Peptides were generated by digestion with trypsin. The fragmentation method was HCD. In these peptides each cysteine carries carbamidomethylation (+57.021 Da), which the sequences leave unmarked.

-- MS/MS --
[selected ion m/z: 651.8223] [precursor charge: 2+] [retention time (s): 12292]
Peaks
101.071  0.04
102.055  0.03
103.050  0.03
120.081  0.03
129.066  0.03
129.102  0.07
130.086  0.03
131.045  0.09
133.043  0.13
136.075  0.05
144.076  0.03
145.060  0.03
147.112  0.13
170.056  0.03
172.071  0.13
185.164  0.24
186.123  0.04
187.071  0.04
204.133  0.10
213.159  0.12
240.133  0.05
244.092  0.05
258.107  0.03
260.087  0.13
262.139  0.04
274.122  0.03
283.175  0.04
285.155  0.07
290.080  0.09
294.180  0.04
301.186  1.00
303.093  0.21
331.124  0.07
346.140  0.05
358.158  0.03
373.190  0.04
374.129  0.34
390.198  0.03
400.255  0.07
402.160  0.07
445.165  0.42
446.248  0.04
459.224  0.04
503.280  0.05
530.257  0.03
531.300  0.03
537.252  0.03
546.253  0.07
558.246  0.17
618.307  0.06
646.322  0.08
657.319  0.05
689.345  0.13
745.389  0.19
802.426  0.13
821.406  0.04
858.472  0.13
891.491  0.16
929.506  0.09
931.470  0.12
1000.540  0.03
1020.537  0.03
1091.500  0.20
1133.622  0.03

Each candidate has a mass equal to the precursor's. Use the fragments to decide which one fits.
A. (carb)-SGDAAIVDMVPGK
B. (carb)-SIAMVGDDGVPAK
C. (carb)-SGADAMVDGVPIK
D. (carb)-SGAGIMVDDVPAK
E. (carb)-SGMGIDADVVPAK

A

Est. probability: 99%
Ion assignments: 301.186 y3, 445.165 b5, 374.129 b4, 185.164 int. IV-CO, 303.093 b3, 745.389 y7, 558.246 b6, 147.112 y1, 858.472 y8, 213.159 int. IV, 204.133 y2, 131.045 b1, 929.506 y9, 646.322 y6, 129.102 y1-H2O, 400.255 y4, 346.140 int. VDM, 657.319 b7, 244.092 int. GDA, 459.224 int. IVDM, 283.175 y3-H2O, 186.123 y2-H2O, 187.071 int. DA, 103.050 a1, 130.086 y1-NH3, 1000.540 y10, 258.107 int. DAA, 530.257 a6, 170.056 b2-H2O, 531.300 y5